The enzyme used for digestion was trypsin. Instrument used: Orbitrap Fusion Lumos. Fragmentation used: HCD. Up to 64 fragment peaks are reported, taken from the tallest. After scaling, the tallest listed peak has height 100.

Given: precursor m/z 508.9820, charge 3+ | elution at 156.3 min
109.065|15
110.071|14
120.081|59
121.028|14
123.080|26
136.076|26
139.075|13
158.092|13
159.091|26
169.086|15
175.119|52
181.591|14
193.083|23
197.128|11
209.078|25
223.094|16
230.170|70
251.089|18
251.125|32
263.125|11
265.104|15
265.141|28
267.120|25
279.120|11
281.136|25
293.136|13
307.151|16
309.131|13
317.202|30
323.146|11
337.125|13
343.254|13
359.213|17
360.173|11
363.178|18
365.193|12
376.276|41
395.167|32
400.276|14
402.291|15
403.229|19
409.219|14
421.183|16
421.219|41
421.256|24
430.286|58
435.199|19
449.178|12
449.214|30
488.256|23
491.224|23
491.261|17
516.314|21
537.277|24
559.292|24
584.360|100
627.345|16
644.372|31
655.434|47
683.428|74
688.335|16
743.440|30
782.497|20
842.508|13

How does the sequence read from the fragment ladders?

For the precursor at m/z 508.9820 in charge state 3+, the neutral mass is 1523.924 Da.

y ions: C-terminus first, starting mass water plus a proton (19.018):
y1 175.119: +156.101 = R
y3 403.229: +228.110 = possibly D + L/I, or E + V, or M + P (order not shown)
y4 516.314: +113.085 = L/I
y5 644.372: +128.058 = Q
y6 743.440: +99.068 = V
y7 842.508: +99.068 = V
How far from the last y ion to MH+? 682.42 = a stretch that the mass alone does not identify

Reading from the N-terminal end, the b series starts at a proton (1.007):
b1 317.202: +316.195 = S with the terminal +229.16
b2 430.286: +113.084 = L/I
b4 584.360: +154.074 = possibly G + P (order not shown)
b5 683.428: +99.068 = V
b6 782.497: +99.069 = V

Sequence with mass gaps: [+229.1629]-SL[154.074 Da]VVVQL[228.110 Da]R. Leu and Ile weigh the same, so both are written L.

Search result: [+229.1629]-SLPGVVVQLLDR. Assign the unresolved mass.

The gap of 154.074 is PG, calculated 154.074.
The gap of 228.110 is LD, calculated 228.111.
Its calculated mass is 1523.924 Da, and the precursor gives 1523.924.

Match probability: 0.99
Interpreted peaks:
- b4+, 584.360
- b5+, 683.428
- intact tag, 230.170
- b2+, 430.286
- y1+, 175.119
- a5+, 655.434
- y5+, 644.372
- y6+, 743.440
- b1+, 317.202
- y4+, 516.314
- b6+, 782.497
- y3+, 403.229
- y5-NH3+, 627.345
- a2+, 402.291
- y7+, 842.508
- y1-NH3+, 158.092